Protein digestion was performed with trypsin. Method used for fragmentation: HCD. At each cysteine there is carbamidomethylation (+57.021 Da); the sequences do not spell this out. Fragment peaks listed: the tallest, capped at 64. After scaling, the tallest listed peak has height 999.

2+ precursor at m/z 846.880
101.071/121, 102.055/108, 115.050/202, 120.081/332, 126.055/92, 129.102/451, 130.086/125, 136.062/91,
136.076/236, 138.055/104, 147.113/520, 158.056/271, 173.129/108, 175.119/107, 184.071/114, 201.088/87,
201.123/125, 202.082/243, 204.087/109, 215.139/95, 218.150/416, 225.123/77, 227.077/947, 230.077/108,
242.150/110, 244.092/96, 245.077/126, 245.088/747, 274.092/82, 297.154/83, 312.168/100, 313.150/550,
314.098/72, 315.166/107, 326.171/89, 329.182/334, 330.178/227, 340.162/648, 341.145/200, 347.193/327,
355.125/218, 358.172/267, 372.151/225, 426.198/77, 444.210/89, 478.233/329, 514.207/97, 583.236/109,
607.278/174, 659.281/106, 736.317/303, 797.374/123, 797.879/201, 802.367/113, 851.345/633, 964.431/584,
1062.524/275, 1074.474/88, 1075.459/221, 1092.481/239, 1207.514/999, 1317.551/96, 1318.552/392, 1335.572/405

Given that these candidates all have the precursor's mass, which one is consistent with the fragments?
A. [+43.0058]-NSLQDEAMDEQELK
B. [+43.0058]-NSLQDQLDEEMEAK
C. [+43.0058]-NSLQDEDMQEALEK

The answer is B, [+43.0058]-NSLQDQLDEEMEAK.

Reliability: highly likely, 90%
Matched peaks:
- y1, 147.113
- y2, 218.150
- y3, 347.193
- y4, 478.233
- y5, 607.278
- y6, 736.317
- y7, 851.345
- y8, 964.431
- y9, 1092.481
- y10, 1207.514
- y11, 1335.572
- b1, 158.056
- b2, 245.088
- b3, 358.172
- y1-H2O, 129.102
- y1-NH3, 130.086
- y2-NH3, 201.123
- y3-H2O, 329.182
- y9-H2O, 1074.474
- y9-NH3, 1075.459
- y11-H2O, 1317.551
- y11-NH3, 1318.552
- y11-H2O^2, 659.281
- b2-H2O, 227.077
- b3-H2O, 340.162
- b3-NH3, 341.145
- a3, 330.178
- int EA, 201.088
- int LQ, 242.150
- int QD, 244.092
- int DE, 245.077
- int QDQ, 372.151
- int SLQD, 444.210
- immonium Q, 101.071
- immonium E, 102.055